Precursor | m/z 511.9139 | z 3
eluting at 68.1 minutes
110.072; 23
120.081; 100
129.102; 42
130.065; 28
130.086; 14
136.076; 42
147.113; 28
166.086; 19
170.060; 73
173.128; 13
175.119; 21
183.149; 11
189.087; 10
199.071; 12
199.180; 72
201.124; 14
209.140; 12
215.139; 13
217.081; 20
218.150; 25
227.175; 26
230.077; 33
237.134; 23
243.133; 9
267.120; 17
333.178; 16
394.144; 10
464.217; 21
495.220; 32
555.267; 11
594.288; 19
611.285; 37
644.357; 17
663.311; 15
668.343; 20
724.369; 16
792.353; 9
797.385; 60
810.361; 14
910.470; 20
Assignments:
* 147.113 = y1
* 218.150 = y2
* 333.178 = y3
* 464.217 = y4
* 611.285 = y5
* 724.369 = y6
* 237.134 = b2
* 495.220 = b4
* 594.288 = b5
* 810.361 = b7
* 129.102 = y1-H2O
* 130.086 = y1-NH3
* 201.124 = y2-NH3
* 663.311 = b6-H2O
* 792.353 = b7-H2O
* 209.140 = a2
* 189.087 = int. SE-CO
* 199.071 = int. SE-H2O
* 215.139 = int. EL-CO
* 217.081 = int. SE
* 243.133 = int. EL
* 394.144 = int. FMD
* 110.072 = imm H
* 120.081 = imm F
Candidates, best first:
1) HVEEVSELFMDAK: 0.99
Elemental formula: C67H104N16O23S; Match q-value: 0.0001; Residues whose order the peaks leave open: H1-V2, S6-E7

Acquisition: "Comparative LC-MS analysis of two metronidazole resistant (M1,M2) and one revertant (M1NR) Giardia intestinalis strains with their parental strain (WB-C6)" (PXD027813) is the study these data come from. In terms of species, the sample is from Giardia lamblia ATCC 50803. The protease used was trypsin. Instrument: Q Exactive Plus (fragmentation by HCD).